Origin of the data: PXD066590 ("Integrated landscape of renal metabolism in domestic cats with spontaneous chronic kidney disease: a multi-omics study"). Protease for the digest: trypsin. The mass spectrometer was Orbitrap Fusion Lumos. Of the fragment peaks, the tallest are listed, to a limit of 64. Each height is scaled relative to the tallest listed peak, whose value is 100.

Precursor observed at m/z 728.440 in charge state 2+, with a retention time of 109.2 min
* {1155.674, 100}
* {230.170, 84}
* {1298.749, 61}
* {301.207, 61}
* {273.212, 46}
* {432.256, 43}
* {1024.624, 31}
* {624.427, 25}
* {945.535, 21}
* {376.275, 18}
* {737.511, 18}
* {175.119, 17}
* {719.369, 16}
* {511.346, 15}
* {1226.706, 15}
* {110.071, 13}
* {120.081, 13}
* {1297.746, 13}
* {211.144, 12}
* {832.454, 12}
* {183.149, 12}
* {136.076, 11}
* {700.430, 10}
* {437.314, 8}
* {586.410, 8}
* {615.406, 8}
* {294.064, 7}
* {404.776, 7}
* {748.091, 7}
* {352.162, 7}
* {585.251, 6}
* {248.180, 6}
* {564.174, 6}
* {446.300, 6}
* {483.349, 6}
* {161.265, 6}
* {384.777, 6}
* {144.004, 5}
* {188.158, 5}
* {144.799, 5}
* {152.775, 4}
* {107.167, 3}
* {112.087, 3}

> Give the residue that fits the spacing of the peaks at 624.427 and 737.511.
The step is 113.084; leucine or isoleucine (L/I) has residue mass 113.084 and matches it.

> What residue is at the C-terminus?
R, that is, arginine.

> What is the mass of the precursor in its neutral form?
Take the m/z, subtract 1.00728, multiply what remains by 2, and you get 1454.865 Da.

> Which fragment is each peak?
175.119 = y1 +R, 432.256 = y4 +VAS, 719.369 = y7 +ATD, 832.454 = y8 +I, 945.535 = y9 +L, 1155.674 = y11 +PI, 301.207 = b1 +[+229.1629]-A, 511.346 = b3 +PI, 624.427 = b4 +L, 737.511 = b5 +I, 1024.624 = b8 +ATD, 273.212 = a1, 483.349 = a3, 183.149 = int. PI-28, 211.144 = int. PI, 437.314 = int. PILI, 112.087 = immonium R-17, 230.170 = cleaved tag

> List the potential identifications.
[+229.1629]-APILIATDVASR
Confidence: 99%

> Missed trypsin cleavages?
None present.

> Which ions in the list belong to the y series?
y1, y4, y7, y8, y9 and y11.